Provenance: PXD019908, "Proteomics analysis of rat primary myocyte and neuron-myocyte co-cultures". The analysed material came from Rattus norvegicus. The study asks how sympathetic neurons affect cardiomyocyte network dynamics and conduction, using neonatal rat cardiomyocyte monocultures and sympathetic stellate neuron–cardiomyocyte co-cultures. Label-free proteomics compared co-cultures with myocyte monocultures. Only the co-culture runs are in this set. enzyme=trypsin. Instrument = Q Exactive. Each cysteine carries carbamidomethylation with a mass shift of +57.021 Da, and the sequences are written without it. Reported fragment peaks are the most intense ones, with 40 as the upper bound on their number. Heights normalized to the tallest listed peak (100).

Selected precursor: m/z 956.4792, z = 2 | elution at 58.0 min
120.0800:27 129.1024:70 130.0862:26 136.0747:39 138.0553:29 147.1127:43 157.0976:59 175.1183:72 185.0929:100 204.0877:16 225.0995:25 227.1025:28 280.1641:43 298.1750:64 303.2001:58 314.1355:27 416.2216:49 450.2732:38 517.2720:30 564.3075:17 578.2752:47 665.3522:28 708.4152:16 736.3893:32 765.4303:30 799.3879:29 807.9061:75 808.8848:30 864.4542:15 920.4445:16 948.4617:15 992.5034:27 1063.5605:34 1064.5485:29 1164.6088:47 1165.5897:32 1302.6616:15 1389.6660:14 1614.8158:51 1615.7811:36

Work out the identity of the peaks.
120.0800,imm(F)
129.1024,y1-H2O
130.0862,y1-NH3
147.1127,y1
157.0976,a2
185.0929,b2
225.0995,int SH
227.1025,int PE
280.1641,b3-H2O
298.1750,b3
303.2001,y3
314.1355,int PES
450.2732,y4
564.3075,y5
665.3522,y6
736.3893,y7
799.3879,y15-NH3^2+
807.9061,y15^2+
864.4542,y8
920.4445,b9
992.5034,y9
1063.5605,y10
1164.6088,y11
1614.8158,y15

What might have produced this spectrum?
* SPLPESHTAQQATNFGVK - almost certain

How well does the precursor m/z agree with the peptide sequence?
Theoretical m/z = 956.4816, thus error = -2.5 ppm.

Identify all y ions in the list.
y1, y3, y4, y5, y6, y7, y8, y9, y10, y11 and y15.

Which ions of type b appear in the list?
b2, b3 and b9.